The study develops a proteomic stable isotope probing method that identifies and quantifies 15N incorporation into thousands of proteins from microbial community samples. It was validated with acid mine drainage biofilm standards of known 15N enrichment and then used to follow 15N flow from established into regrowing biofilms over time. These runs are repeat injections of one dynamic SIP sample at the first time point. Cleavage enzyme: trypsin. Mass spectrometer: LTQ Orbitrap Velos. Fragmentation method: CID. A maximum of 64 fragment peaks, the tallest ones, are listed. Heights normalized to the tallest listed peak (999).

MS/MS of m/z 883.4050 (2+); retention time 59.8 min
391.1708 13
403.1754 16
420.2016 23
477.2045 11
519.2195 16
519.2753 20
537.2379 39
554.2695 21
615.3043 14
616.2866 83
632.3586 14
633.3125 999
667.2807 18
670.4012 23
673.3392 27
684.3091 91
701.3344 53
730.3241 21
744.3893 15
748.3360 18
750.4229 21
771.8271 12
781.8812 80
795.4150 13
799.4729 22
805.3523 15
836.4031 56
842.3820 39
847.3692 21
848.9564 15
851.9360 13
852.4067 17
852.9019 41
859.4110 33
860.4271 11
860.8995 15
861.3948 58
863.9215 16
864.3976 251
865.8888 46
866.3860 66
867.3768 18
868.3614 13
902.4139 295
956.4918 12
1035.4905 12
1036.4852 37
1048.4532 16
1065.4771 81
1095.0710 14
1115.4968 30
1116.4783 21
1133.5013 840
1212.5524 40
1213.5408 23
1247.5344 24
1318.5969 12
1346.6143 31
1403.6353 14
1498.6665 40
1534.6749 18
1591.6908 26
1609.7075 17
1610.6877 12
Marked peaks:
633.3125 y6
1133.5013 b10
902.4139 y9
864.3976 b7
684.3091 b6-NH3
616.2866 y6-NH3
1065.4771 y10
836.4031 a7
701.3344 b6
1498.6665 y14
1212.5524 y11
537.2379 b5-NH3
1346.6143 b12
1115.4968 b10-H2O
673.3392 a6
1591.6908 b15
1247.5344 b11
420.2016 y4
1116.4783 b10-NH3
730.3241 y7-H2O
554.2695 b5
847.3692 b7-NH3
519.2753 y5
748.3360 y7
1534.6749 b14
1048.4532 y10-NH3
403.1754 y4-NH3
805.3523 y8
1403.6353 b13
Best match: (pyro)-QRGTQFYPGDNVGMGR
Certainty: 99%
Runners-up: n/a
Error: -2.7 ppm | Backbone bonds with an ion: 12 of 15 | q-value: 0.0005